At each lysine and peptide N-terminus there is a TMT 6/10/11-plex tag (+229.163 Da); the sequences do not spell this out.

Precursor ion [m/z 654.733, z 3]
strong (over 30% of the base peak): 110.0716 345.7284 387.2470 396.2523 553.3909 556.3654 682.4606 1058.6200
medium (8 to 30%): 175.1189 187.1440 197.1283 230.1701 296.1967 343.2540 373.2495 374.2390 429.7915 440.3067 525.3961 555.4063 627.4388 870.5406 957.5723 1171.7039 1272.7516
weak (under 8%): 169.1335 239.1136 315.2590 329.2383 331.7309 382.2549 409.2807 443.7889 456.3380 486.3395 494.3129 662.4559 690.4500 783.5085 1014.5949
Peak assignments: 110.0716: immonium H | 169.1335: int PV-CO | 175.1189: y1 | 197.1283: int PV | 230.1701: intact tag | 239.1136: int HT | 296.1967: int PVV | 315.2590: a1 | 343.2540: b1 | 345.7284: b4(2+) | 387.2470: b5-H2O(2+) | 396.2523: b5(2+) | 409.2807: int PVVL | 440.3067: b2 | 443.7889: b6-H2O(2+) | 486.3395: y4 | 494.3129: b7-H2O(2+) | 525.3961: a3 | 553.3909: b3 | 662.4559: a4 | 682.4606: y6 | 690.4500: b4 | 783.5085: y7 | 870.5406: y8 | 957.5723: y9 | 1058.6200: y10 | 1171.7039: y11 | 1272.7516: y12
Best match: LPLHTLTSSTPVVLVR (confidence 99%)
Share of listed intensity explained: 80% | Protein: Transmembrane protein 11 (TMEM11, A0A9L0TDM4) | Location: 222-237 | Protein's organism: Equus caballus | Observed mass: 1961.177 Da

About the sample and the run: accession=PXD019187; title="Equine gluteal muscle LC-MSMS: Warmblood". Taxonomy: Equus caballus. Sample conditions: strain: Warmblood; material: gluteus medius muscle; mixed groups: myofibrillar myopathy and control horses in one TMT10 set; extract: RIPA buffer protein extract, tryptic peptides. Protein cleavage by trypsin. Measurements were performed with Q Exactive HF as the instrument.